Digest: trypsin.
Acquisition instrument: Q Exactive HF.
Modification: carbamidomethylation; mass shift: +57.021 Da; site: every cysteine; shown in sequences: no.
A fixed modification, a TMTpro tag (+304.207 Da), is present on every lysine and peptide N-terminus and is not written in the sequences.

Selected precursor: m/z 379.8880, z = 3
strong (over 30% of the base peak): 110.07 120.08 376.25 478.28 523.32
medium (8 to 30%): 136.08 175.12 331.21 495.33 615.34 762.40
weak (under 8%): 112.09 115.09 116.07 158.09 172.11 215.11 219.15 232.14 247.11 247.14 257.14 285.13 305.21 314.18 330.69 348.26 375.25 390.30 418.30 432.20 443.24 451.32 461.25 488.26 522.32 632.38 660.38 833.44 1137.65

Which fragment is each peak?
[(175.12, "y1"), (232.14, "y2"), (331.21, "y3"), (478.28, "y4"), (615.34, "y5"), (762.40, "y6"), (376.25, "b1"), (523.32, "b2"), (660.38, "b3"), (330.69, "b3++"), (158.09, "y1-NH3"), (215.11, "y2-NH3"), (314.18, "y3-NH3"), (461.25, "y4-NH3"), (348.26, "a1"), (495.33, "a2"), (632.38, "a3"), (1137.65, "parent"), (219.15, "int(FV-CO)"), (247.14, "int(FV)"), (257.14, "int(FH-CO)"), (285.13, "int(FH)"), (432.20, "int(FHF)"), (110.07, "H immonium"), (112.09, "R-NH3 immonium"), (120.08, "F immonium"), (305.21, "whole tag")]

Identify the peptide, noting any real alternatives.
1. AFHFVGR (prob. 99%)

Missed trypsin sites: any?
No missed cleavages.

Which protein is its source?
Peroxisomal acyl-coenzyme A oxidase 1 (Acox1, P07872), residues 340 to 346.